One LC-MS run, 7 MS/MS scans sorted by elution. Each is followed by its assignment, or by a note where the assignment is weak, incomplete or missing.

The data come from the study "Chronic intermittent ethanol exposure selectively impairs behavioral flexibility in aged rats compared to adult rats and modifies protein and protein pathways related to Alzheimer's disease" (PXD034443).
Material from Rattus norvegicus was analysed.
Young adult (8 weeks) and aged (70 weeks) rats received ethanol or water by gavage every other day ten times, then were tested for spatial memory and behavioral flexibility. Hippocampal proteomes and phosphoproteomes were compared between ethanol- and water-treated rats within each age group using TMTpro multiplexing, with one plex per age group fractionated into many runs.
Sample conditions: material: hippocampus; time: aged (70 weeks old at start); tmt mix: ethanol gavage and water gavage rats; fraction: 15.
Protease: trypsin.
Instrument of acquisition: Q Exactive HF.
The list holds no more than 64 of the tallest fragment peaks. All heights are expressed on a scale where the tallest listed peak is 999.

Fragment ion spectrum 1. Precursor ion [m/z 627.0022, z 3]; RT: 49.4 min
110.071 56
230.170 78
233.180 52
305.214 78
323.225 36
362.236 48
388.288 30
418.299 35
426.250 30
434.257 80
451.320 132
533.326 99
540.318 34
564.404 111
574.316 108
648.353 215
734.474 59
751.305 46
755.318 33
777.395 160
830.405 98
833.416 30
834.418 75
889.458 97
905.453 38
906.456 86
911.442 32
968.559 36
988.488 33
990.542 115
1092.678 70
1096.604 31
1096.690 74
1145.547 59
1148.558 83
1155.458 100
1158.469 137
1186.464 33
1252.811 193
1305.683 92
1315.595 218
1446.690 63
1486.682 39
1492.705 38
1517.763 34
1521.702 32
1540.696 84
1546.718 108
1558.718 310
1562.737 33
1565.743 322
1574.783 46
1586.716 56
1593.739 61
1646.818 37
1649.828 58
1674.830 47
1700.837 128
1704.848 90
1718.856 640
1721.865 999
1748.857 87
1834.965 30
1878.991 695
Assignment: [TMTpro]-GPDTVDSTTDIK[TMTpro] plus a sodium ion in place of a proton (+21.982 Da), site not determined 0.40
Observed mass: 1877.985 Da
Explained peaks:
305.21	intact tag
362.24	b(1)
451.32	y(1)
564.40	y(2)
574.32	b(3)
911.44	b(6)
968.56	y(6)
1305.68	y(9)
1315.60	b(10)
1517.76	y(11)
1878.99	p

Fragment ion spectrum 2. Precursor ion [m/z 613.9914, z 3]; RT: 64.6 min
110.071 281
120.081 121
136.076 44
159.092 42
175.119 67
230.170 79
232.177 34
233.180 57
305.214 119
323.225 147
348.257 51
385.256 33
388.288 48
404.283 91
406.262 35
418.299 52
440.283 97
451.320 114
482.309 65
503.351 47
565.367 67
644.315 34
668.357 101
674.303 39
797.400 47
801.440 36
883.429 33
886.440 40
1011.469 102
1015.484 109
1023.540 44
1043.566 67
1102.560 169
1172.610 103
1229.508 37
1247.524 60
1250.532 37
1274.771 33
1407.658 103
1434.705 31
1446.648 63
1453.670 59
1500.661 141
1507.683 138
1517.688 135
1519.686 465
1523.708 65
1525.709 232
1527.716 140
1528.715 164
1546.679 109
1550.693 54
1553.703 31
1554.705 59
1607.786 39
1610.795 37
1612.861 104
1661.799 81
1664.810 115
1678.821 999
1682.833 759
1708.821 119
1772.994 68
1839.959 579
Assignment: [TMTpro]-TFDELEQEAK[TMTpro] + a sodium ion in place of a proton (+21.982 Da) (site open) 0.40
Observed mass: 1838.952 Da
Explained peaks:
120.08	imm(F)
305.21	intact tag
406.26	b(1)
451.32	y(1)
644.32	y(8)²⁺
668.36	b(3)
797.40	b(4)
801.44	y(4)
1043.57	y(6)
1172.61	y(7)
1434.71	y(9)
1839.96	p

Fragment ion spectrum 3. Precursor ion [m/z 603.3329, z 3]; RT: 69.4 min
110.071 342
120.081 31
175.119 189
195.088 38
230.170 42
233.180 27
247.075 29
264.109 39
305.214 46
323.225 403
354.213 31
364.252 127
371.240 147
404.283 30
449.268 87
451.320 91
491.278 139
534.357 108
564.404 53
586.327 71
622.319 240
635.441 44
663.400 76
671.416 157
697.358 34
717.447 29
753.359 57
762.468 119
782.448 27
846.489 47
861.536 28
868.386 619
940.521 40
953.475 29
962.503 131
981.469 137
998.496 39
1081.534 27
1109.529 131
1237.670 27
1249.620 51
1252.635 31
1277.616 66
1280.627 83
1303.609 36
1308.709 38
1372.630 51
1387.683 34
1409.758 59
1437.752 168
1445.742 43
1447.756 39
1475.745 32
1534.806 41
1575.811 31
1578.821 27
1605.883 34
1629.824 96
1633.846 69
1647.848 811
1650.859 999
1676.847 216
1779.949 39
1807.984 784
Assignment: [TMTpro]-VAELEAQVAAEPVR + a sodium ion in place of a proton (+21.982 Da) (site open) 0.40
Observed mass: 1806.977 Da
Explained peaks:
175.12	y(1)
305.21	intact tag
354.21	y(3)-NH3
371.24	y(3)
404.28	b(1)
717.45	b(4)
940.52	y(9)
1237.67	b(9)
1308.71	b(10)
1387.68	y(13)-NH3
1409.76	a(11)
1437.75	b(11)
1534.81	b(12)
1807.98	p

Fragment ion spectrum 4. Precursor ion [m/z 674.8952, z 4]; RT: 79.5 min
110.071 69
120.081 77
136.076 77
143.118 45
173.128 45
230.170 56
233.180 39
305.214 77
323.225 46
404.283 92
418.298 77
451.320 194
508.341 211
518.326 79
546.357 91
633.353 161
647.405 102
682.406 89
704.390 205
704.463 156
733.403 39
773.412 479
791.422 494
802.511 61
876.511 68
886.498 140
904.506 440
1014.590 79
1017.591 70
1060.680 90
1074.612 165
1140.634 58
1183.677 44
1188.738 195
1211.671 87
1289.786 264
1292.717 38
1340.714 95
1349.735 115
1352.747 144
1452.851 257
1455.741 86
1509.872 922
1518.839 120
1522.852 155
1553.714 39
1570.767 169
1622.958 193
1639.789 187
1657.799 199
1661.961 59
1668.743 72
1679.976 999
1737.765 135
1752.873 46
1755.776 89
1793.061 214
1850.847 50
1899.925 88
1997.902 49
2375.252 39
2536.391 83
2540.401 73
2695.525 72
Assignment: [TMTpro]-VNN[Deamidated]ASLIGLGYTQSLRPGVK[TMTpro] 0.95
Matched intensity: 64%; Organism: Rattus norvegicus; Observed mass: 2695.552 Da; Stretches of unproven order: S14-R16, P17-V19
Explained peaks:
136.08	imm(Y)
305.21	intact tag
404.28	b(1)
451.32	y(1)
518.33	b(2)
633.35	b(3)
704.39	b(4)
704.46	y(4)
773.41	b(5)-H2O
791.42	b(5)
876.51	a(6)
886.50	b(6)-H2O
904.51	b(6)
1017.59	b(7)
1060.68	y(7)
1074.61	b(8)
1188.74	y(8)
1289.79	y(9)
1452.85	y(10)
1509.87	y(11)
1622.96	y(12)
1661.96	y(13)-H2O
1679.98	y(13)
1793.06	y(14)

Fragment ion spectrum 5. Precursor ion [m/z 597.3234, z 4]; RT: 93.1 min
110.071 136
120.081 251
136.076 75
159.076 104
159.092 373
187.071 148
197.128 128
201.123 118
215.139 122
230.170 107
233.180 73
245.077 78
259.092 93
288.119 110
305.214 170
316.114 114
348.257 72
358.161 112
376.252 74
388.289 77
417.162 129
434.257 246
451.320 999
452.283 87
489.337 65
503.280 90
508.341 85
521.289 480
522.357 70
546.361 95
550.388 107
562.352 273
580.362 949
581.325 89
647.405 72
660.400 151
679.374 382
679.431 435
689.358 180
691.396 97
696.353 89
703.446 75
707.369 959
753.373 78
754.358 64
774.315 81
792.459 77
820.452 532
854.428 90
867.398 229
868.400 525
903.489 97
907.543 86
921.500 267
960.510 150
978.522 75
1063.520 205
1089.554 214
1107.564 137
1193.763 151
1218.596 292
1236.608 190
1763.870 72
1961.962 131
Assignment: [TMTpro]-ESWLTGEEIEDIVEK[TMTpro] with an M+1 precursor 0.99
Matched intensity: 70%; Organism: Rattus norvegicus; Observed mass: 2385.264 Da (M+1 peak); Stretches of unproven order: I9-E10, D11-I12
Explained peaks:
159.08	internal TG
159.09	imm(W)
187.07	internal GE
197.13	internal LT-H2O
215.14	internal LT
245.08	internal ED
259.09	internal EE
288.12	internal TGE
305.21	intact tag
316.11	internal GEE
358.16	internal IED
417.16	internal TGEE
434.26	b(1)
451.32	y(1)
503.28	b(2)-H2O
521.29	b(2)
562.35	y(2)-H2O
580.36	y(2)
679.37	a(3)
679.43	y(3)
689.36	b(3)-H2O
707.37	b(3)
792.46	a(4)
820.45	b(4)
903.49	b(5)-H2O
907.54	y(5)
921.50	b(5)
960.51	b(6)-H2O
978.52	b(6)
1089.55	b(7)-H2O
1107.56	b(7)
1218.60	b(8)-H2O
1236.61	b(8)

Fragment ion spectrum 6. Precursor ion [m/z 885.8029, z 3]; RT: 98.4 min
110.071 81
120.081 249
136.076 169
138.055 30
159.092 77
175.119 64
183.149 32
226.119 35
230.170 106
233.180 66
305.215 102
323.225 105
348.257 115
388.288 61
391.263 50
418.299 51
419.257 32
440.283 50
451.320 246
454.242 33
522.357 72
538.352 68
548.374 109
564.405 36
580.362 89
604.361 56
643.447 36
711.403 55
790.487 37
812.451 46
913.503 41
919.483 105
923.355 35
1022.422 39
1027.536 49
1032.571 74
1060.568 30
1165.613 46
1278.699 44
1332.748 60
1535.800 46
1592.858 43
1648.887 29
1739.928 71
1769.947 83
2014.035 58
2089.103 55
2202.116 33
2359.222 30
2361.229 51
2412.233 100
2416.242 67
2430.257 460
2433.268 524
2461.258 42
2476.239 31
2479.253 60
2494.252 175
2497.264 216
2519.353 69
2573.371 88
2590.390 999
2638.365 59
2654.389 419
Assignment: unknown
Observed mass: 2654.387 Da

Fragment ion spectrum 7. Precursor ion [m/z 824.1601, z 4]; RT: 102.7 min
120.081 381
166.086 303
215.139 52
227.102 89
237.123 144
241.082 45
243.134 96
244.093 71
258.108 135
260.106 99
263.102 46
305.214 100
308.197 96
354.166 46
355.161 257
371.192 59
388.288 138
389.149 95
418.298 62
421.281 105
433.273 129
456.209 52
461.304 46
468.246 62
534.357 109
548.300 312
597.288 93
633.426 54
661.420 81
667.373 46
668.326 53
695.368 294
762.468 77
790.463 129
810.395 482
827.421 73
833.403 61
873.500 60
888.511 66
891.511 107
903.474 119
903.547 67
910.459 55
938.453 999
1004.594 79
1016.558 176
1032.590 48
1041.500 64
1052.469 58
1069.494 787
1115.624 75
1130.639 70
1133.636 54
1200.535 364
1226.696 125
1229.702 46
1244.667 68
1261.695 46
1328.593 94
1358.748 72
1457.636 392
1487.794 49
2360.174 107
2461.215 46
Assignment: [TMTpro]-QDFDQMMQEIEEVK[TMTpro]TPEQLEAF 0.99
Matched intensity: 78%; Organism: Rattus norvegicus; Observed mass: 3292.611 Da; Stretches of unproven order: I10-K14, P16-E20
Explained peaks:
120.08	imm(F)
166.09	y(1)
215.14	internal EI-CO
227.10	internal PE
237.12	y(2)
243.13	internal EI
244.09	internal DQ
258.11	internal QE
260.11	internal QM
263.10	internal DF
305.21	intact tag
355.16	internal PEQ
371.19	internal QEI
389.15	internal MQE
433.27	b(1)
456.21	internal TPEQ
468.25	internal PEQL
534.36	internal K[TMTpro]T
548.30	b(2)
597.29	internal PEQLE
633.43	internal VK[TMTpro]T
661.42	internal EVK[TMTpro]
667.37	a(3)
668.33	internal PEQLEA
695.37	b(3)
762.47	internal EVK[TMTpro]T
790.46	internal EEVK[TMTpro]
810.40	b(4)
833.40	y(7)
910.46	a(5)
938.45	b(5)
1041.50	a(6)
1052.47	b(6)-NH3
1069.49	b(6)
1200.54	b(7)
1328.59	b(8)
1457.64	b(9)
2360.17	b(14)
2461.22	b(15)